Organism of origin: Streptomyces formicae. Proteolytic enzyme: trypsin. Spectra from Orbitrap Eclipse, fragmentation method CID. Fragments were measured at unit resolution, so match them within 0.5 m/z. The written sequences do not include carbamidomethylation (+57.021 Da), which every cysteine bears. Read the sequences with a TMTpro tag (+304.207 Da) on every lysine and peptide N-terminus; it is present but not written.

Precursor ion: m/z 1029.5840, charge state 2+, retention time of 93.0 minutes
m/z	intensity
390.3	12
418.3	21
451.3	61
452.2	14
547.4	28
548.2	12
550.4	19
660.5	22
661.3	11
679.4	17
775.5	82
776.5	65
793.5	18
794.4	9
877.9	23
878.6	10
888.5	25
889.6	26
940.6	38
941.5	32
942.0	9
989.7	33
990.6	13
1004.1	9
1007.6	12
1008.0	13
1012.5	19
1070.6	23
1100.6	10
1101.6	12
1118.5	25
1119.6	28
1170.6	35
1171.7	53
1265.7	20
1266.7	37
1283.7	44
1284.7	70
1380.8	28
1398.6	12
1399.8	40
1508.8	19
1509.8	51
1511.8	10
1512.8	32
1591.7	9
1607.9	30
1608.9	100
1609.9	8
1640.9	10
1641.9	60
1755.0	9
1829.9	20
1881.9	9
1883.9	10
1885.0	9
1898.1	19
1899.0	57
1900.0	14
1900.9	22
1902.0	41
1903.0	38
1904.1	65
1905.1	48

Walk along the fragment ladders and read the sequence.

Precursor neutral mass is 2057.153 Da (m/z 1029.5840, charge state 2+).

Beginning at water plus a proton (19.018), read the y ions from the C-terminus:
y1 451.3: +432.3 = K(+304.21)
y2 550.4: +99.1 = V
y3 679.4: +129.0 = E
y4 793.5: +114.1 = N
y5 940.6: +147.1 = F
y7 1170.6: +230.0 = a gap that could be D + D, or E + T, or M + V
y8 1283.7: +113.1 = L/I
y10 1511.8: +228.1 = a gap that could be D + L/I, or E + V, or M + P, or N + N
y11 1640.9: +129.1 = E
Subtracting the last y ion from MH+: 417.3 = L/I with the terminal +304.21

Take a proton (1.007) as the start and read the b series from the N-terminus:
b1 418.3: +417.3 = L/I with the terminal +304.21
b2 547.4: +129.1 = E
b3 660.5: +113.1 = L/I
b4 775.5: +115.0 = D
b5 888.5: +113.0 = L/I
b6 989.7: +101.2 = T
b7 1118.5: +128.8 = E
b8 1265.7: +147.2 = F
b10 1508.8: +243.1 = a gap that could be D + Q, or E + N, or G + W, or R + S
b11 1607.9: +99.1 = V
Final b -> MH+ less water: 432.3 = K(+304.21)

With a calculated mass of 2057.154 Da, LELDITEFNEVK is the matched peptide. The mass differences alone cannot distinguish L from I.

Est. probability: 0.99
Explained peaks: {"775.5": "b4", "451.3": "y1", "1283.7": "y8", "940.6": "y5", "1266.7": "y8-NH3", "1170.6": "y7", "989.7": "b6", "1607.9": "b11", "547.4": "b2", "1380.8": "y9-H2O", "888.5": "b5", "1118.5": "b7", "660.5": "b3", "418.3": "b1", "1265.7": "b8", "550.4": "y2", "1508.8": "b10", "793.5": "y4", "679.4": "y3", "452.2": "y1 M+1", "990.6": "b6 M+1", "548.2": "b2 M+1", "390.3": "a1", "661.3": "b3 M+1", "1100.6": "b7-H2O", "1511.8": "y10", "1640.9": "y11", "794.4": "y4 M+1"}